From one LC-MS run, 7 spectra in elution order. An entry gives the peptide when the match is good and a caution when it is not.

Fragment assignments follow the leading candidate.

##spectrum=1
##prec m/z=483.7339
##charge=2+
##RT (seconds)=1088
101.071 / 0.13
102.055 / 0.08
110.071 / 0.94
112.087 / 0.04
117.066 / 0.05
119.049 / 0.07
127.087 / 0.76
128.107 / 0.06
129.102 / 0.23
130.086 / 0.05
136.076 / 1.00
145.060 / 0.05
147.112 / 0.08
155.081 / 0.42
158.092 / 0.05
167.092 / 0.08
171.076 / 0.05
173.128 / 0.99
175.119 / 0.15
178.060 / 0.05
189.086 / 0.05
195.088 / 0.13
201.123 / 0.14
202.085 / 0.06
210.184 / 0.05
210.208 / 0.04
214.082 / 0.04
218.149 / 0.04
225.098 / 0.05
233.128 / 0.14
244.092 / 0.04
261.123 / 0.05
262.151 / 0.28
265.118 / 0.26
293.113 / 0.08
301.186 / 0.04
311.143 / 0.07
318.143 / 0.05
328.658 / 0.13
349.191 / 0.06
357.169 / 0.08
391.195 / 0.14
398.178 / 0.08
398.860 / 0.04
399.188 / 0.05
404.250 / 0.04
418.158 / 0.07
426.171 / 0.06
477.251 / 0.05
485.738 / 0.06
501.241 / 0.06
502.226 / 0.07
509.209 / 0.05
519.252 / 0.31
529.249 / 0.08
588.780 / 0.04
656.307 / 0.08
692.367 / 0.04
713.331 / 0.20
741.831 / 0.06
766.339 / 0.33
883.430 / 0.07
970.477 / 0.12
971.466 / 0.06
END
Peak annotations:
147.112,y(1) +K
218.149,y(2) +A
349.191,y(3) +M
477.251,y(4) +Q
766.339,y(7) +SSD
201.123,b(2) +TV
129.102,y(1)-H2O
130.086,y(1)-NH3
173.128,a(2)
101.071,imm. Q
Ranked matches:
- TVSSDQMAK [80%]
- other [20%]

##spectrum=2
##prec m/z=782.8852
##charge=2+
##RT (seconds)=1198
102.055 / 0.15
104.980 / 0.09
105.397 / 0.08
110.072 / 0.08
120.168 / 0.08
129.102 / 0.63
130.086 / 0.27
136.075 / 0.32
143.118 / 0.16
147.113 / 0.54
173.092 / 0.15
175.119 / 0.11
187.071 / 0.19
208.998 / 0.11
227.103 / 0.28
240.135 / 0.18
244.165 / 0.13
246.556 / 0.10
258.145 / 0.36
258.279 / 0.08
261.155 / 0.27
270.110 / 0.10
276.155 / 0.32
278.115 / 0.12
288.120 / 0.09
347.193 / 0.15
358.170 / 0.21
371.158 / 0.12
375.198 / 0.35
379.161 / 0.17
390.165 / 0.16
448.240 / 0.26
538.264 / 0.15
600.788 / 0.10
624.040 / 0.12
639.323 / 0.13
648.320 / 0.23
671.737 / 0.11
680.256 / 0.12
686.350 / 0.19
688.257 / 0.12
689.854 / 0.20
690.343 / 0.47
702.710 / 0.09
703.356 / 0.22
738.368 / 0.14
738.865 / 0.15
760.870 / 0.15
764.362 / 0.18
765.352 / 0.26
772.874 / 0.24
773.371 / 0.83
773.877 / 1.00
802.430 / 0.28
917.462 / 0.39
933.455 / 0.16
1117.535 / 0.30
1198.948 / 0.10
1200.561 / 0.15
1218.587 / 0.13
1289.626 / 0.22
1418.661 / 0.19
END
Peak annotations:
147.113,y(1) +K
276.155,y(2) +E
347.193,y(3) +A
448.240,y(4) +T
648.320,y(6) +AE
933.455,y(9) +AVD
639.323,y(12)^2 +TTK[Methyl]
689.854,y(13)^2 +T
187.071,b(2) +GE
288.120,b(3) +T
703.356,b(7)
802.430,b(8) +V
917.462,b(9) +D
1117.535,b(11) +AE
1218.587,b(12) +T
1289.626,b(13) +A
1418.661,b(14) +E
129.102,y(1)-H2O
130.086,y(1)-NH3
258.145,y(2)-H2O
270.110,b(3)-H2O
371.158,b(4)-H2O
1200.561,b(12)-H2O
600.788,b(12)-H2O^2
773.877,prec-H2O^2
173.092,internal-TA
244.165,internal-TK[Methyl]
102.055,imm. E
Ranked matches:
- GETTTK[Methyl]AVDAETAEK [90%]
Modifications: methylation on K6
Chemical formula: C64H109N17O28
Residues the ladder does not order: G1-E2, T4-K6, A10-E11

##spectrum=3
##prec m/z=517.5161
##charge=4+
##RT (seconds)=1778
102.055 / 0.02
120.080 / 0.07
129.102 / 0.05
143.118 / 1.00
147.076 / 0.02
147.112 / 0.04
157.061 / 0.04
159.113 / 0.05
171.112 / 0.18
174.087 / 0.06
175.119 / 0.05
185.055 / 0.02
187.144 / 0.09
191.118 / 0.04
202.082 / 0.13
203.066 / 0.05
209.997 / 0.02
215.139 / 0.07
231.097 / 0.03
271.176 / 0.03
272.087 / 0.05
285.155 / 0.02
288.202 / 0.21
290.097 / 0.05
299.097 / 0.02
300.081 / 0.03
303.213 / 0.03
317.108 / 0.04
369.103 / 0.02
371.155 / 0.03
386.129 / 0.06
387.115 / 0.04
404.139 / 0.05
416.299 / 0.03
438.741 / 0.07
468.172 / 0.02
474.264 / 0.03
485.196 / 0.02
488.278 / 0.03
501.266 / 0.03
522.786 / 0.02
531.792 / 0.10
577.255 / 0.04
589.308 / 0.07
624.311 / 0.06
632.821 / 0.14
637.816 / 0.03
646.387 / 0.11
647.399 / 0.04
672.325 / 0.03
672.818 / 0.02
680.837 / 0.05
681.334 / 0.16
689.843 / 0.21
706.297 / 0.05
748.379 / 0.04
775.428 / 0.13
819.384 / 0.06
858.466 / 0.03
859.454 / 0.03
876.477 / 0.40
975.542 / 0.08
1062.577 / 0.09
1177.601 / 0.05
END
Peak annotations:
175.119,y(1) +R
120.080,imm. F
Ranked matches:
- TTQVPQYILDDFIQNDR picked at isotope +1 [20%]
- LTVRAGGEESRHGDGAEGLR [15%]
- other [65%]
The evidence is split between these peptides.

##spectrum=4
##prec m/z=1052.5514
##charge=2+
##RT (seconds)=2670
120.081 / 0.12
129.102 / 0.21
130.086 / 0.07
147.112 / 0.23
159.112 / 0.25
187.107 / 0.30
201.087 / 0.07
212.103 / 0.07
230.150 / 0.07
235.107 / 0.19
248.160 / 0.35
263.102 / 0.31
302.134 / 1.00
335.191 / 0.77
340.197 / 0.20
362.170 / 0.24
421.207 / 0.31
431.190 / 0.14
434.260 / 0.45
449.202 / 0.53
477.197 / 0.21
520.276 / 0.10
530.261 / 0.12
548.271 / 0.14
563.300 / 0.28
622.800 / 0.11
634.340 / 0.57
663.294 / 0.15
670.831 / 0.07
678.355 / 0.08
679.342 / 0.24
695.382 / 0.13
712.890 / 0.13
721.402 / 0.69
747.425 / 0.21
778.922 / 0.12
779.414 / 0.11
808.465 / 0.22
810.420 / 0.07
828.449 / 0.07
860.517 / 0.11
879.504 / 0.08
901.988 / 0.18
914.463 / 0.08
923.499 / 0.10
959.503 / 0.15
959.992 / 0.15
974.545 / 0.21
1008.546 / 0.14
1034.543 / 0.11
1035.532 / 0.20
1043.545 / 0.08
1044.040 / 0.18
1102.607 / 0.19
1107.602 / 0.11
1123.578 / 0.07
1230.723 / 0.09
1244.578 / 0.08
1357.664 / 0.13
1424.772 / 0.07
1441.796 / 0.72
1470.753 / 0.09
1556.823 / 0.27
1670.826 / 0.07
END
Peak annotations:
147.112,y(1) +K
248.160,y(2) +T
335.191,y(3) +S
434.260,y(4) +V
563.300,y(5) +E
634.340,y(6) +A
747.425,y(7) +I
860.517,y(8) +L
974.545,y(9) +N
1102.607,y(10) +Q
1441.796,y(13) +PNK
721.402,y(13)^2
1556.823,y(14) +D
778.922,y(14)^2
828.449,y(15)^2 +V
901.988,y(16)^2 +F
959.503,y(17)^2 +D
187.107,b(2) +SV
302.134,b(3) +D
449.202,b(4) +F
548.271,b(5) +V
663.294,b(6) +D
1244.578,b(11)
622.800,b(11)^2
1357.664,b(12) +L
679.342,b(12)^2
1470.753,b(13) +I
1670.826,b(15) +AE
129.102,y(1)-H2O
130.086,y(1)-NH3
230.150,y(2)-H2O
1424.772,y(13)-NH3
712.890,y(13)-NH3^2
431.190,b(4)-H2O
530.261,b(5)-H2O
670.831,b(12)-NH3^2
159.112,a(2)
421.207,a(4)
520.276,a(5)
1043.545,prec-H2O^2
1044.040,prec-NH3^2
201.087,internal-AE
212.103,internal-PN
235.107,internal-DF-CO
263.102,internal-DF
340.197,internal-PNK
362.170,internal-VDF
477.197,internal-DFVD
695.382,internal-PNKQNL
120.081,imm. F
Ranked matches:
- SVDFVDPNKQNLIAEVSTK [99%]
Modifications: none
Chemical formula: C92H150N24O32
Residues the ladder does not order: S1-V2, P7-K9

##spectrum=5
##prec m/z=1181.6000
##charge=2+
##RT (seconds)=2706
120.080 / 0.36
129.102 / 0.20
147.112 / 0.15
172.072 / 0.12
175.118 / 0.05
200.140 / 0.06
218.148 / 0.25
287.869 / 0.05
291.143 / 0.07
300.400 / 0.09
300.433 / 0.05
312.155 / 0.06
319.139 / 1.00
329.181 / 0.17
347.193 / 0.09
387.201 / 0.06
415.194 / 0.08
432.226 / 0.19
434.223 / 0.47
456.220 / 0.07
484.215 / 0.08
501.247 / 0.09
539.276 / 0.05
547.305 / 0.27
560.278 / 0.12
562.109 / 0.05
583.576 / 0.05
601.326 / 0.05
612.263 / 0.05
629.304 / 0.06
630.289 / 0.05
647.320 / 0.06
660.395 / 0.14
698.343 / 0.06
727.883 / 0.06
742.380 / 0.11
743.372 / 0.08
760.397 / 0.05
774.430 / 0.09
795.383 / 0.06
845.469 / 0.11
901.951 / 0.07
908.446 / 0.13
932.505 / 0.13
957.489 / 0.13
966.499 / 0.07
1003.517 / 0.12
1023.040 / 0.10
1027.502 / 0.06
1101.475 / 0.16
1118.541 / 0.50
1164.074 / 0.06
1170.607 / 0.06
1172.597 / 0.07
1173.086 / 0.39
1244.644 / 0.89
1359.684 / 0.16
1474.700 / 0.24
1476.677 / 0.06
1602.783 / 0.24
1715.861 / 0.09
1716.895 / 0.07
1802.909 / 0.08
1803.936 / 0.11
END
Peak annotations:
147.112,y(1) +K
218.148,y(2) +A
845.469,y(8)
932.505,y(9) +S
1244.644,y(12) +PSQ
1359.684,y(13) +D
1474.700,y(14) +D
1602.783,y(15) +K
1715.861,y(16) +L
1802.909,y(17) +S
901.951,y(17)^2
172.072,b(2) +NG
319.139,b(3) +F
432.226,b(4) +I
560.278,b(5) +Q
647.320,b(6) +S
760.397,b(7) +L
1003.517,b(9) +KD
1118.541,b(10) +D
129.102,y(1)-H2O
200.140,y(2)-H2O
957.489,y(18)-NH3^2
415.194,b(4)-NH3
629.304,b(6)-H2O
630.289,b(6)-NH3
742.380,b(7)-H2O
743.372,b(7)-NH3
291.143,a(3)
1172.597,prec-H2O^2
1173.086,prec-NH3^2
329.181,internal-IQS
120.080,imm. F
Ranked matches:
- NGFIQSLKDDPSQSTNVLGE[Methyl]AK [25%]
- other [75%]

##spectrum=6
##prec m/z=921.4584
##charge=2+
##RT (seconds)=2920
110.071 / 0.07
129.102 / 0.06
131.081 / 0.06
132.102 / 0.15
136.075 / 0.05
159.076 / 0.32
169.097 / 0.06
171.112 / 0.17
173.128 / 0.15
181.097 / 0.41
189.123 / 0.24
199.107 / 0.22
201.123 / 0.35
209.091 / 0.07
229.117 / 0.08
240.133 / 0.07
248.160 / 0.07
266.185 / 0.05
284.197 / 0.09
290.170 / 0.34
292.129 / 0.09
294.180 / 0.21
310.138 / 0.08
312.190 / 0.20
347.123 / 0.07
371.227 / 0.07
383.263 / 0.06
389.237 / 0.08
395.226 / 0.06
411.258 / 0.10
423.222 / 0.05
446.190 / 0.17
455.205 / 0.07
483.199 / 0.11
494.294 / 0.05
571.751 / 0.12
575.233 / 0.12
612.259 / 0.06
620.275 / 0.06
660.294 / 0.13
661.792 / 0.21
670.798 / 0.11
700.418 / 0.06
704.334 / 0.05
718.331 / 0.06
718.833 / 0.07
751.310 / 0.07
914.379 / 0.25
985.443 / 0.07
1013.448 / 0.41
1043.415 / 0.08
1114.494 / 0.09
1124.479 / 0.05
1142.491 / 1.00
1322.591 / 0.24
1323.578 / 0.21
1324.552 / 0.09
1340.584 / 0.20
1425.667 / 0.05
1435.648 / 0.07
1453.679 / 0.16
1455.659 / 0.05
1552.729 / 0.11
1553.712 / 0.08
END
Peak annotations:
132.102,y(1) +L
189.123,y(2) +G
290.170,y(3) +T
389.237,y(4) +V
700.418,y(7) +PTI
483.199,b(4)
751.310,b(7) +PGN
914.379,b(8) +Y
1013.448,b(9) +V
1142.491,b(10) +E
571.751,b(10)^2
620.275,b(11)^2 +P
1340.584,b(12) +T
670.798,b(12)^2
1453.679,b(13) +I
1552.729,b(14) +V
171.112,y(2)-H2O
371.227,y(4)-H2O
1124.479,b(10)-H2O
1322.591,b(12)-H2O
1323.578,b(12)-NH3
661.792,b(12)-H2O^2
1435.648,b(13)-H2O
718.331,b(13)-H2O^2
718.833,b(13)-NH3^2
455.205,a(4)
1114.494,a(10)
131.081,internal-TG-CO
159.076,internal-TG
173.128,internal-VT-CO
181.097,internal-PT-H2O
199.107,internal-PT
201.123,internal-VT
229.117,internal-VE
294.180,internal-PTI-H2O
312.190,internal-PTI
411.258,internal-PTIV
660.294,internal-PGNYVE
110.071,imm. H
136.075,imm. Y
Ranked matches:
- VMDHPGNYVEPTIVTGL [99%]
Modifications: none
Chemical formula: C82H128N20O26S
Residues the ladder does not order: V1-H4, P5-N7

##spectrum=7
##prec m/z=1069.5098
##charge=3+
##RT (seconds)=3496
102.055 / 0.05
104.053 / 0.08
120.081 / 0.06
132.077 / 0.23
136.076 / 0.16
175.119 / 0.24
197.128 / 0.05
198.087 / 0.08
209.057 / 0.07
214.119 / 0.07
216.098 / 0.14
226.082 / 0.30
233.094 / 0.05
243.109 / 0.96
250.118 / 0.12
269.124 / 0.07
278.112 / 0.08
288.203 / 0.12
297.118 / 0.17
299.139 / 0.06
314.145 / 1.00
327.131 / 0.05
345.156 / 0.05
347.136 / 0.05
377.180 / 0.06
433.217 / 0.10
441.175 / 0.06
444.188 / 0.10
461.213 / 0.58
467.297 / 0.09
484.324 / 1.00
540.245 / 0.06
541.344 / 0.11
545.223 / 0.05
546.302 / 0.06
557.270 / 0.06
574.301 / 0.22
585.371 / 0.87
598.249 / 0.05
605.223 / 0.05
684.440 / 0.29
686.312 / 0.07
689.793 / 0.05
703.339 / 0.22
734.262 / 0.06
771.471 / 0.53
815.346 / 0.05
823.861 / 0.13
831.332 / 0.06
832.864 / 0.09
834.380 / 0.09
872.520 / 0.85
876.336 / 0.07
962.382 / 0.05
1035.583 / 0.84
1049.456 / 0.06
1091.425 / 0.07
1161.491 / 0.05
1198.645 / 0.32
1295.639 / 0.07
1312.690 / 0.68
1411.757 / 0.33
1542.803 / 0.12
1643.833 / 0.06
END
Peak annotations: no assignments
Ranked matches: unknown

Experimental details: Derived from Mus musculus. Sample details: material: primary hepatocytes; genotype: overexpression of human CHCHD2 (adenovirus); extract: co-immunoprecipitation eluate. Digest: trypsin. Recorded on Q Exactive HF.